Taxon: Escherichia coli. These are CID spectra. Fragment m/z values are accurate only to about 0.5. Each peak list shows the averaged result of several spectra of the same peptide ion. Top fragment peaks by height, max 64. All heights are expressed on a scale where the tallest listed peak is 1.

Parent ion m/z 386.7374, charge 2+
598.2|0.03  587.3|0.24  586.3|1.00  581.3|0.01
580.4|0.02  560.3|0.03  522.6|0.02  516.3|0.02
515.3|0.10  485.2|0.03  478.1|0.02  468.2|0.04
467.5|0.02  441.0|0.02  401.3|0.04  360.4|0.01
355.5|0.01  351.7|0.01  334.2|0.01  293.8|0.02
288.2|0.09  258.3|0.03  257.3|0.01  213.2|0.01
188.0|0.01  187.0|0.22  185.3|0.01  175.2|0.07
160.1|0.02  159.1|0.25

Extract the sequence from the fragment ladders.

A neutral mass of 771.460 Da follows from the precursor at m/z 386.7374 with charge 2+.

y ladder from the C-terminus, baseline water + proton = 19.018:
y1 175.2: +156.2 = R
y2 288.2: +113.0 = L/I
y3 401.3: +113.1 = L/I
y4 515.3: +114.0 = N
y5 586.3: +71.0 = A
The last y ion falls 186.2 short of MH+, which corresponds to a gap that fits W, or A + D, or E + G, or S + V (order open)

In the b series, reading runs from the N-terminus and begins at a proton (1.007):
b? 187.0: +186.0 = a gap that fits W, or A + D, or E + G, or S + V (order open)
b? 485.2: +298.2 = residues left unassigned
b? 598.2: +113.0 = L/I
Mass difference, last b ion to MH+ minus H2O: 156.3 = R

Putting the steps together: <186.0>ANLLR. This is not a full sequence. L = Leu or Ile.

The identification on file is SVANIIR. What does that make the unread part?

The gap of 186.0 is SV, calculated 186.100.
Total: 771.460 Da calculated, 771.460 Da from the precursor.

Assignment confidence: 99%
Peak annotations: 175.2 is y1, 288.2 is y2, 401.3 is y3, 515.3 is y4, 586.3 is y5, 293.8 is y5^2, 187.0 is b2, 485.2 is b5, 598.2 is b6, 468.2 is b5-NH3, 159.1 is a2, 516.3 is y4 M+1, 587.3 is y5 M+1